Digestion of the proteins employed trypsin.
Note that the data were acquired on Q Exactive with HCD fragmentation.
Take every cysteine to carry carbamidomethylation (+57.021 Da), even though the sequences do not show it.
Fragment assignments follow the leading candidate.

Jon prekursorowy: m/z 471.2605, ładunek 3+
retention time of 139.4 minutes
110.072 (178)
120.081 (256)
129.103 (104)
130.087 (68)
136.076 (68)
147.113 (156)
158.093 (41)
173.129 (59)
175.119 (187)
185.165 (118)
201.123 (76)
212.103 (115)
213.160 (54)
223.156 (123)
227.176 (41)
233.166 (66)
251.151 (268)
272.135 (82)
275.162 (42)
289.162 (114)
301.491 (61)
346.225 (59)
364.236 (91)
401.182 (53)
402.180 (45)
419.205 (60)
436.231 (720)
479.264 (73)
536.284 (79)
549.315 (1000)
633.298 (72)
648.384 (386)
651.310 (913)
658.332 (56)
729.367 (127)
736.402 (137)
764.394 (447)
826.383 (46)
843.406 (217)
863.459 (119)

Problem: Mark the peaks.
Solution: 549.315: y4 | 651.310: b6 | 436.231: y3 | 764.394: b7 | 648.384: y5 | 251.151: b2 | 120.081: F immonium | 175.119: y1 | 110.072: H immonium | 736.402: a7 | 223.156: a2 | 863.459: b8 | 185.165: internal-IV-CO | 289.162: y2 | 364.236: b3 | 272.135: y2-NH3 | 536.284: b5 | 479.264: b4 | 633.298: b6-H2O | 419.205: y3-NH3 | 346.225: b3-H2O | 213.160: internal-IV | 275.162: y4²⁺ | 227.176: internal-LI | 158.093: y1-NH3

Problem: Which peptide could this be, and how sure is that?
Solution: HLIDGDIVLFNR - almost certain

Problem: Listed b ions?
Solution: b2, b3, b4, b5, b6, b7 and b8.

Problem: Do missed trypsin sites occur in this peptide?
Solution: No site was missed.

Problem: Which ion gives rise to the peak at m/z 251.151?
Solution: m/z 251.151 is b2: the first 2 residues (HL), charge 1+.